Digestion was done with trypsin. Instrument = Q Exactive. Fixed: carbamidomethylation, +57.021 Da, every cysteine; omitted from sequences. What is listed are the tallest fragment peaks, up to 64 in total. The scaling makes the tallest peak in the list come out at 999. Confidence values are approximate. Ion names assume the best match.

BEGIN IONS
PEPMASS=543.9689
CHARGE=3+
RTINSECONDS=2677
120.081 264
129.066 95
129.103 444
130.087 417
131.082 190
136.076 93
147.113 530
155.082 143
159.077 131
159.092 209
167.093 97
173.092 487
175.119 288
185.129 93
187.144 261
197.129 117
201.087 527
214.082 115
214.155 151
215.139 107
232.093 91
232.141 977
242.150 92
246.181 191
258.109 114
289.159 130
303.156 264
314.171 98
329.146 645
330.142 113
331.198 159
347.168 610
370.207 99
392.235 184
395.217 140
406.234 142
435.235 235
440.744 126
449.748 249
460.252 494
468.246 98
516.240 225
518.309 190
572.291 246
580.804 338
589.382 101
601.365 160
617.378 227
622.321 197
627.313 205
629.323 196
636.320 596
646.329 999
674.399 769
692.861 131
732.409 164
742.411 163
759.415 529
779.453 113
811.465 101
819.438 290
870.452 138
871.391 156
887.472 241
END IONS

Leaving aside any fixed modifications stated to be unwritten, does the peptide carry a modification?
No, none.

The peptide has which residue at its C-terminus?
K (lysine).

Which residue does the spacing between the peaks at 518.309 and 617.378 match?
Spacing 99.069 -> valine (V), residue mass 99.068.

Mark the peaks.
147.113 = y1, 246.181 = y2, 601.365 = y6, 732.409 = y7, 819.438 = y8, 518.309 = b4, 617.378 = b5, 674.399 = b6, 811.465 = b7, 406.234 = b7(2+), 449.748 = b8(2+), 572.291 = b11(2+), 636.320 = b12(2+), 692.861 = b13(2+), 129.103 = y1-18, 130.087 = y1-17, 440.744 = b8-18(2+), 627.313 = b12-18(2+), 589.382 = a5, 120.081 = imm(F)

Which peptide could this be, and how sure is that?
RFTLVGHSMGGQLVK
Assignment confidence: near certain
Next best: -
Probable co-eluting peptide: AEQIWLDGR, 2+, precursor 544.28. Ions: 175.119 = y1, 201.087 = b2, 232.141 = y2, 329.146 = b3, 347.168 = y3, 460.252 = y4, 646.329 = y5, 759.415 = y6, 887.472 = y7